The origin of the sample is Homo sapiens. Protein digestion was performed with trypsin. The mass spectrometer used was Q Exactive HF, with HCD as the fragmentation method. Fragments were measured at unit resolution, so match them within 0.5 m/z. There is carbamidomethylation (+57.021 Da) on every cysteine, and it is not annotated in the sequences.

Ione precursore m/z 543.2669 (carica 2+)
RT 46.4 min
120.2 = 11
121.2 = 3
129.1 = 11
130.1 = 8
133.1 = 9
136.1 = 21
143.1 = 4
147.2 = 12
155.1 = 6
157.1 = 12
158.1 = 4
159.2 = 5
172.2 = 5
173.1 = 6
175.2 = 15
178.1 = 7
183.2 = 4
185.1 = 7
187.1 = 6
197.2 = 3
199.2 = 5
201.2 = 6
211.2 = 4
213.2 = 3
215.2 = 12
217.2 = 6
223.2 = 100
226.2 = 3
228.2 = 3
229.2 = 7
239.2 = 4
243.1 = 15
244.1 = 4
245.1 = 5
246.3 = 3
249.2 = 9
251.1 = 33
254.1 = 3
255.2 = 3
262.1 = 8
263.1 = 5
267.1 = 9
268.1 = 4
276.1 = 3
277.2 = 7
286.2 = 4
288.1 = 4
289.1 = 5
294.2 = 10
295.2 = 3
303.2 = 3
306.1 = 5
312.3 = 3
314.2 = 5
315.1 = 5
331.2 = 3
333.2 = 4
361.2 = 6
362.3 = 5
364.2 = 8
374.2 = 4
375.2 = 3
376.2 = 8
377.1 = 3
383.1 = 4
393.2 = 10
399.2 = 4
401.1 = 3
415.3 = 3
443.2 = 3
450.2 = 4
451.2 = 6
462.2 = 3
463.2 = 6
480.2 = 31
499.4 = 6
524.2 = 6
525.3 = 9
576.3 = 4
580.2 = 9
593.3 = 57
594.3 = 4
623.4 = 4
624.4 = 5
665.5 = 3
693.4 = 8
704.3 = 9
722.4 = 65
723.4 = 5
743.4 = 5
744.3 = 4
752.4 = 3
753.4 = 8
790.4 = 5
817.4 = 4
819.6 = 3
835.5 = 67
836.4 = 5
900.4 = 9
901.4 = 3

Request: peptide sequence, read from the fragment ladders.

Precursor neutral mass is 1084.519 Da (m/z 543.2669, charge state 2+).

y series, reading in from the C-terminus, initial value water plus a proton (19.018):
y1 175.2: +156.2 = R
y2 306.1: +130.9 = M
y3 393.2: +87.1 = S
y4 480.2: +87.0 = S
y5 593.3: +113.1 = L/I
y6 722.4: +129.1 = E
y7 835.5: +113.1 = L/I
How far from the last y ion to MH+? 250.0 = a gap that could be H + L/I, or S + Y

We read the b series from the N-terminus, starting from a proton (1.007):
b2 251.1: +250.1 = a gap that could be H + L/I, or S + Y
b3 364.2: +113.1 = L/I
b ion 693.4: +329.2 = a gap of unknown composition
From the last b ion to the whole peptide (MH+, less water): 374.1 = a gap of unknown composition

These steps get as far as (250.1 Da)LELSSMR, leaving the gaps open. L is written for L/I.

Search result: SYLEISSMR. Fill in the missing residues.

SY accounts for the 250.1 gap (calc. 250.095).
Peptide mass: 1084.522 Da (calculated).

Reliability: 99%
Marked peaks: 175.2 [y1], 306.1 [y2], 393.2 [y3], 480.2 [y4], 593.3 [y5], 722.4 [y6], 835.5 [y7], 251.1 [b2], 364.2 [b3], 693.4 [b6], 157.1 [y1-H2O], 289.1 [y2-NH3], 376.2 [y3-NH3], 462.2 [y4-H2O], 463.2 [y4-NH3], 576.3 [y5-NH3], 704.3 [y6-H2O], 817.4 [y7-H2O], 223.2 [a2], 136.1 [imm(Y)], 594.3 [y5 13C], 723.4 [y6 13C], 836.4 [y7 13C]